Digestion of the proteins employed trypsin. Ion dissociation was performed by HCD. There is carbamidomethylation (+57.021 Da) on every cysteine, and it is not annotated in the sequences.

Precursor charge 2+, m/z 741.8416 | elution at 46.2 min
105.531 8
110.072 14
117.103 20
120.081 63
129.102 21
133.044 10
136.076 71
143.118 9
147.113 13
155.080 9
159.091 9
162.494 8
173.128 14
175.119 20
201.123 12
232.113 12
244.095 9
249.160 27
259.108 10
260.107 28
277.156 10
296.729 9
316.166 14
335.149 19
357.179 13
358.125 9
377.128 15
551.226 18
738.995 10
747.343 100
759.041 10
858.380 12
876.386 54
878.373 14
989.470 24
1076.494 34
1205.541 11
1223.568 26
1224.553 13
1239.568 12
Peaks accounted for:
y1 +R: 175.119
y2 +C: 335.149
y4 +SE: 551.226
y6 +PV: 747.343
y7 +E: 876.386
y8 +I: 989.470
y9 +S: 1076.494
y10 +F: 1223.568
b2 +VC: 260.107
y7-H2O: 858.380
a2: 232.113
SI-CO internal: 173.128
SI internal: 201.123
immonium F: 120.081
immonium C(cam): 133.044
Matches:
  VCFSIEPVSECR: very high
Modifications: only the fixed ones
Formula: C62H99N17O21S2
Mass error: +2.9 ppm
Share of listed intensity explained: 55%
Neutral mass: 1481.669 Da
Order not fixed by the main ion series: V1-C2, P7-V8, S9-E10